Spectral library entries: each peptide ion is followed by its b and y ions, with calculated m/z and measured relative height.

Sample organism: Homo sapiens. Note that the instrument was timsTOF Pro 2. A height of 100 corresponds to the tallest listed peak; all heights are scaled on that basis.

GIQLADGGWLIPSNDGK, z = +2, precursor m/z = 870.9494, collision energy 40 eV
299.171(52) [b3] / 412.255(58) [b4] / 483.293(69) [b5] / 520.236(45) [y5] / 598.320(31) [b6]
617.289(100) [y6] / 712.362(27) [b8] / 730.373(34) [y7] / 843.457(39) [y8] / 898.442(21) [b9]
1011.526(52) [b10] / 1029.536(80) [y9] / 1086.558(27) [y10] / 1124.610(40) [b11] / 1143.579(30) [y11]
1258.606(31) [y12] / 1329.643(57) [y13]

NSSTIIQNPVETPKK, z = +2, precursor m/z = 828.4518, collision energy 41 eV
390.162(25) [b4] / 602.351(100) [y5] / 744.389(78) [b7] / 798.472(75) [y7] / 858.432(71) [b8]

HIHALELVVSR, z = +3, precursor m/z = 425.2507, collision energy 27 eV
251.150(55) [b2] / 351.190(40) [b6++] / 361.219(48) [y3] / 388.209(33) [b3] / 407.732(63) [b7++]
459.246(40) [b4] / 460.288(82) [y4] / 572.330(66) [b5] / 573.372(100) [y5] / 701.373(40) [b6]
702.414(64) [y6] / 815.499(14) [y7] / 886.536(21) [y8] / 913.525(37) [b8]

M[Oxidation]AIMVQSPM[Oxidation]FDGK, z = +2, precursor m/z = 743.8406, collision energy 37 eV
319.161(100) [y3] / 332.164(82) [b3] / 463.204(87) [b4] / 466.230(44) [y4] / 562.273(62) [b5]
690.331(39) [b6] / 710.318(34) [y6] / 797.350(50) [y7] / 925.408(24) [y8] / 1021.452(53) [b9]
1024.477(43) [y9] / 1155.517(57) [y10] / 1268.601(16) [y11]

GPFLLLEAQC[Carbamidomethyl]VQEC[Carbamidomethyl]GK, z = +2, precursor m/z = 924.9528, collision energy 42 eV
302.150(90) [b3] / 364.165(84) [y3] / 415.234(82) [b4] / 493.208(100) [y4] / 528.318(78) [b5]
621.266(72) [y5] / 641.402(94) [b6] / 720.334(40) [y6] / 770.445(58) [b7] / 841.482(69) [b8]
880.365(78) [y7] / 969.540(52) [b9] / 1008.424(68) [y8] / 1079.461(41) [y9] / 1129.571(60) [b10]
1321.588(54) [y11]

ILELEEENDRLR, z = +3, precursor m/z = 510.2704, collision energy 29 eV
222.656(19) [y3++] / 227.175(11) [b2] / 288.203(10) [y2] / 356.218(18) [b3] / 401.712(10) [y6++]
444.304(7) [y3] / 466.233(6) [y7++] / 530.755(16) [y8++] / 559.331(7) [y4] / 587.297(26) [y9++]
621.304(8) [b10++] / 651.818(56) [y10++] / 673.374(4) [y5] / 708.360(100) [y11++] / 931.459(8) [y7]
1060.502(3) [y8] / 1173.586(5) [y9]

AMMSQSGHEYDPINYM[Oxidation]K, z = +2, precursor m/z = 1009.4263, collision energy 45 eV
294.148(90) [y2] / 457.212(62) [y3] / 549.216(51) [b5] / 571.254(100) [y4] / 693.269(43) [b7]
781.391(92) [y6] / 896.418(77) [y7] / 959.371(41) [b9] / 1122.434(48) [b10] / 1188.524(44) [y9]
1237.461(99) [b11] / 1561.641(61) [b14]

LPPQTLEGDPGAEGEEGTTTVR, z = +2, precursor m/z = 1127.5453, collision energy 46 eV
436.255(74) [b4] / 634.352(22) [y6] / 650.387(58) [b6] / 763.394(39) [y7] / 779.430(86) [b7]
949.458(100) [y9] / 951.478(86) [b9] / 1303.612(70) [y13] / 1475.661(84) [y15]

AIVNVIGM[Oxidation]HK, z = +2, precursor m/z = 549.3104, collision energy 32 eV
284.172(22) [y2] / 284.197(25) [b3] / 398.240(23) [b4] / 431.207(18) [y3] / 488.229(66) [y4]
497.308(37) [b5] / 601.313(100) [y5] / 700.381(48) [y6] / 814.424(12) [y7] / 814.449(38) [b8]
913.492(10) [y8]

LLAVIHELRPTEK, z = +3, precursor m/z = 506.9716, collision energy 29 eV
227.175(14) [b2] / 298.213(67) [b3] / 397.281(23) [b4] / 436.745(24) [y7++] / 474.256(22) [y4]
505.275(76) [y8++] / 561.817(38) [y9++] / 611.351(52) [y10++] / 630.357(19) [y5] / 646.870(100) [y11++]
647.424(5) [b6] / 703.412(23) [y12++] / 743.441(33) [y6] / 776.466(17) [b7] / 872.484(24) [y7]
1009.543(24) [y8] / 1122.627(14) [y9]

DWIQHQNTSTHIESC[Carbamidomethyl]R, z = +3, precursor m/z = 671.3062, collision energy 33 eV
302.114(100) [b2] / 401.187(39) [y6++] / 415.198(48) [b3] / 422.182(21) [y3] / 451.711(44) [y7++]
543.256(20) [b4] / 551.224(76) [y4] / 602.772(23) [y10++] / 664.308(31) [y5] / 666.802(35) [y11++]
674.805(36) [b11++] / 680.315(26) [b5] / 731.347(23) [b12++] / 735.331(58) [y12++] / 795.868(26) [b13++]
799.360(32) [y13++] / 801.367(25) [y6] / 808.374(19) [b6] / 855.902(30) [y14++] / 902.415(34) [y7]
922.417(27) [b7] / 989.447(22) [y8] / 1023.464(40) [b8] / 1204.537(23) [y10]

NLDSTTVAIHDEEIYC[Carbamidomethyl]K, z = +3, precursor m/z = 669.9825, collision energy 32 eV
307.143(26) [y2] / 343.161(9) [b3] / 470.207(48) [y3] / 639.295(30) [y10++] / 688.829(25) [y11++]
731.357(43) [b7] / 739.353(24) [y12++] / 789.877(31) [y13++] / 833.393(38) [y14++] / 841.376(18) [y6]
890.907(100) [y15++] / 947.449(24) [y16++] / 956.403(7) [y7] / 1093.462(25) [y8] / 1206.546(25) [y9]
1277.583(14) [y10]